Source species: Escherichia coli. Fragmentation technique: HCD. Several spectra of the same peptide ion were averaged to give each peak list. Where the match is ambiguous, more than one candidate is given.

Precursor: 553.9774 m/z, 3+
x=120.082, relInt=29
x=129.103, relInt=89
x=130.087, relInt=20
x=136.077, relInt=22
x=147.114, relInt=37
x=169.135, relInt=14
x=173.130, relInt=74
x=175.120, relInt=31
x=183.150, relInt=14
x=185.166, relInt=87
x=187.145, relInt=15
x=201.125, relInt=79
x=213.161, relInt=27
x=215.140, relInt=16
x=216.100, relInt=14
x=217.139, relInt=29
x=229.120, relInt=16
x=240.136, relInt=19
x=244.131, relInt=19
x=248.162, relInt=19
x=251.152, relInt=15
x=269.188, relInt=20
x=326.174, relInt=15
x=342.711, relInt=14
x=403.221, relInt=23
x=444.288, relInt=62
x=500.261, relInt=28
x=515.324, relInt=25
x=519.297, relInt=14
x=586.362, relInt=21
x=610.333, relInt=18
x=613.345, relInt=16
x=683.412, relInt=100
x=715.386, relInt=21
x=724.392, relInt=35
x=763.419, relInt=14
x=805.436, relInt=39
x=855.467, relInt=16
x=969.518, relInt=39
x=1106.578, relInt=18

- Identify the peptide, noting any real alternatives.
  VIEVIHNELITHSR - very strong, 99%

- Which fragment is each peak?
  175.120 y1, 185.166 a2, 213.161 b2, 500.261 y4, 610.333 y10^2+, 613.345 y5, 715.386 y12-H2O^2+, 724.392 y12^2+, 855.467 y7, 969.518 y8, 1106.578 y9

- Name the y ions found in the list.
  y1, y4, y5, y7, y8, y9, y10 and y12.